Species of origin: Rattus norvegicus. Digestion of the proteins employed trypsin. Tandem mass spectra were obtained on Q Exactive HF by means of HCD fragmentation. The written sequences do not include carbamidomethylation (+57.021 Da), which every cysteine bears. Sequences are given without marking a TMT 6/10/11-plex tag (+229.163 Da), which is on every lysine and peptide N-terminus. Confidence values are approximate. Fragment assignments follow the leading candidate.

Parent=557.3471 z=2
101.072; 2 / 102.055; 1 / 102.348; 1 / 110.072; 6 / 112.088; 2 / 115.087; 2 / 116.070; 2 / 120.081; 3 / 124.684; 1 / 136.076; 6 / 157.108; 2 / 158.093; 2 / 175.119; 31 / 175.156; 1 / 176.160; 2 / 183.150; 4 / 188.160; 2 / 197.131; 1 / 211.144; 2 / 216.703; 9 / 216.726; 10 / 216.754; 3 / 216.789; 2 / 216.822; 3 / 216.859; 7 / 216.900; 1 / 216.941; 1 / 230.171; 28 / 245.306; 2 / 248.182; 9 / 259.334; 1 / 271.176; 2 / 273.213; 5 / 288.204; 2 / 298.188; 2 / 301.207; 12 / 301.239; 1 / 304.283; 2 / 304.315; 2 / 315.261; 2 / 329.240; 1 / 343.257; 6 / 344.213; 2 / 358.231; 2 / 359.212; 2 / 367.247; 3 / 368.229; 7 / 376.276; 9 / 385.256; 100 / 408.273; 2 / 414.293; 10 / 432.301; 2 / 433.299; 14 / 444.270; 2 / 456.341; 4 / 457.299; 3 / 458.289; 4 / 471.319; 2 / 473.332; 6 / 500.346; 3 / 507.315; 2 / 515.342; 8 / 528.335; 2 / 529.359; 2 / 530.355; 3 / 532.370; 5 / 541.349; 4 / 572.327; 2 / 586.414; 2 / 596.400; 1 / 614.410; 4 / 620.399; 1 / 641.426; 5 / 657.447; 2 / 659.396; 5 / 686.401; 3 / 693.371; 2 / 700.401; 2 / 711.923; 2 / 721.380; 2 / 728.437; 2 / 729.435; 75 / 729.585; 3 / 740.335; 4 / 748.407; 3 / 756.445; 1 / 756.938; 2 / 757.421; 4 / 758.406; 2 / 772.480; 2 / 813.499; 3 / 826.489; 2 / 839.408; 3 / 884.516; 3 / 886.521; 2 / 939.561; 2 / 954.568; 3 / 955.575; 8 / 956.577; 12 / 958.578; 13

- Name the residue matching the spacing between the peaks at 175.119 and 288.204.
  Gap: 113.085 | Match: leucine or isoleucine (L/I) | Residue mass: 113.084

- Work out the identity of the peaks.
  175.119 = y1 +R | 288.204 = y2 +I | 385.256 = y3 +P | 700.401 = y6 +TVD | 301.207 = b1 +A | 414.293 = b2 +I | 515.342 = b3 +T | 614.410 = b4 +V | 729.435 = b5 +D | 826.489 = b6 +P | 157.108 = y1-H2O | 158.093 = y1-NH3 | 271.176 = y2-NH3 | 367.247 = y3-H2O | 368.229 = y3-NH3 | 596.400 = b4-H2O | 273.213 = a1 | 586.414 = a4 | 183.150 = internal PI-CO | 211.144 = internal PI | 112.088 = immonium R-NH3 | 230.171 = cleaved tag

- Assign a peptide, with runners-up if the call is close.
  AITVDPIR
Estimated confidence: 99%

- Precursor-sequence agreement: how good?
  theoretical_mz=557.3451; error=+3.6 ppm.